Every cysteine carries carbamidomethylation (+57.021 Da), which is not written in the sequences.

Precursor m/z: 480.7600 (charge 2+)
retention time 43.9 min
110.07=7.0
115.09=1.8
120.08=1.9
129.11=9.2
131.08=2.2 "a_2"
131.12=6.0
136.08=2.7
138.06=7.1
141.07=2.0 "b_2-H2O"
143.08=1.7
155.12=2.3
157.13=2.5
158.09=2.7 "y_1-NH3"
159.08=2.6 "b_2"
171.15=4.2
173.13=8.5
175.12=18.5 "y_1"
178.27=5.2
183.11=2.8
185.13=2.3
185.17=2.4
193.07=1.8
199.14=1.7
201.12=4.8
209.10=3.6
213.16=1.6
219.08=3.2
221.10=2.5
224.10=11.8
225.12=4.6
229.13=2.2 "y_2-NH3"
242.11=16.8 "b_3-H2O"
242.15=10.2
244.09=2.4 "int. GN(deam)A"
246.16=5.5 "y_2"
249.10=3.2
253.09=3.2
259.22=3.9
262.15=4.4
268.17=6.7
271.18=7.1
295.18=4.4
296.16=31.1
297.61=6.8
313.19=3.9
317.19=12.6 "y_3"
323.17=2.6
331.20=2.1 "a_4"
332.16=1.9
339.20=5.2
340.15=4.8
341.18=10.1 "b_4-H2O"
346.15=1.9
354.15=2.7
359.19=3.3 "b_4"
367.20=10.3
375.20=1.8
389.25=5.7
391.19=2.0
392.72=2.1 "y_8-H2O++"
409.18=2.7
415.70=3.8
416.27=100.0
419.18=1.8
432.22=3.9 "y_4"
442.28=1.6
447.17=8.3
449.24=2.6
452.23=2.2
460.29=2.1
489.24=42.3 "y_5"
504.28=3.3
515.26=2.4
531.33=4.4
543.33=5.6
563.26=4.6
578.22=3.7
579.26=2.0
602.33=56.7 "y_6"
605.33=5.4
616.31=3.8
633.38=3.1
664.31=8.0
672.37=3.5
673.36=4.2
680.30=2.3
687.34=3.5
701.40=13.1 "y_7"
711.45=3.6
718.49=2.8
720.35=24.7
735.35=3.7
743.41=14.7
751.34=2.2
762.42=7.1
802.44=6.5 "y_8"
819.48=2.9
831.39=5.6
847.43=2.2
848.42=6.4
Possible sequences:
1. GTTVIGN(deam)AAR (99%)
Calculated monoisotopic mass: 959.5036 Da
Share of listed intensity explained: 30%
Bonds covered: 8 of 9
Protein's organism: Rhizobium etli
Neutral mass: 959.505 Da
Residues whose order the peaks leave open: G1-T2

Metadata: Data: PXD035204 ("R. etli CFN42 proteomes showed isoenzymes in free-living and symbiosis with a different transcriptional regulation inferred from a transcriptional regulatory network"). The analysed material came from Rhizobium etli CFN 42. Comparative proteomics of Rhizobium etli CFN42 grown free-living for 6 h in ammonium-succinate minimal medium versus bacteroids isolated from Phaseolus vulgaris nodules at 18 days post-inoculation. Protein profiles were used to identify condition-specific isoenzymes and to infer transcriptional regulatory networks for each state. Conditions of this sample: strain: CFN42; material: free-living cells; setting: free-living culture; time: 6 h growth; medium: minimal medium with ammonium chloride and succinate. Digestion was done with trypsin. Mass spectrometer LTQ, fragmentation HCD.